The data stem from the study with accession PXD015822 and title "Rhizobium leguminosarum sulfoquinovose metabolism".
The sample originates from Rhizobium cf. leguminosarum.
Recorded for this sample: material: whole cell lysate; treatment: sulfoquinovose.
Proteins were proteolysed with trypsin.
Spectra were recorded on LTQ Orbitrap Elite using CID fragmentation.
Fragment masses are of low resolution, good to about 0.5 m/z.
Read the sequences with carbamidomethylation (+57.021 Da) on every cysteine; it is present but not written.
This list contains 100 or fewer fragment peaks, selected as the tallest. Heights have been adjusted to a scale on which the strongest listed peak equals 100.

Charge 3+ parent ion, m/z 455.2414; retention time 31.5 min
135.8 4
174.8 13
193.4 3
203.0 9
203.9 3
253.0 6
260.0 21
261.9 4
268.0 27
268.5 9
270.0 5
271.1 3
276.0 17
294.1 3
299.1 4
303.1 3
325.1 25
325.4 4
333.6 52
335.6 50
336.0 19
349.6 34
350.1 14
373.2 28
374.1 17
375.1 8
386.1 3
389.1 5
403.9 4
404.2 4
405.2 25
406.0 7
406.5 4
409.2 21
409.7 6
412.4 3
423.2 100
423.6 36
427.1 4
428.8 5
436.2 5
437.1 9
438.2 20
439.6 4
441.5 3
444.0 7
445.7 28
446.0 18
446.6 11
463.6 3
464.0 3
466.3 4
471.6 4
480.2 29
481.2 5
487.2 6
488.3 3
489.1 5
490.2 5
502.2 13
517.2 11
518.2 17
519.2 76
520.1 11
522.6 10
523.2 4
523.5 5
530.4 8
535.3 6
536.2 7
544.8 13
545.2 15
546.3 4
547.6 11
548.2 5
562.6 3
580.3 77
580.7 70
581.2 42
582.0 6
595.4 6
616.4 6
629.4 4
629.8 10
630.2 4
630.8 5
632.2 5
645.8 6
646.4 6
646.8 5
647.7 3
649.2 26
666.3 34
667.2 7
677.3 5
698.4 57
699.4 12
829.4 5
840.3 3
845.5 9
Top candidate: LRPAPYFNETR - 0.99
PTMs: none
Monoisotopic mass: 1362.7044 Da
Error: -1.5 ppm
Bond coverage: 7 of 10
Measured neutral mass: 1362.702 Da
Order not shown by the fragments: L1-R2, P3-A4, T10-R11
Fragment annotation: b_5²⁺ at 268.0, y_2 at 276.0, y_5²⁺ at 333.6, b_6²⁺ at 349.6, y_3 at 405.2, y_3 iso1 at 406.0, b_7²⁺ at 423.2, b_4 at 438.2, y_7²⁺ at 463.6, b_8²⁺ at 480.2, y_4-NH3 at 502.2, y_4 at 519.2, y_4 iso1 at 520.1, b_5 at 535.3, b_9²⁺ at 545.2, y_9²⁺ at 547.6, y_5-NH3 at 649.2, y_5 at 666.3, y_5 iso1 at 667.2, b_6 at 698.4, b_6 iso1 at 699.4, y_6 at 829.4, b_7 at 845.5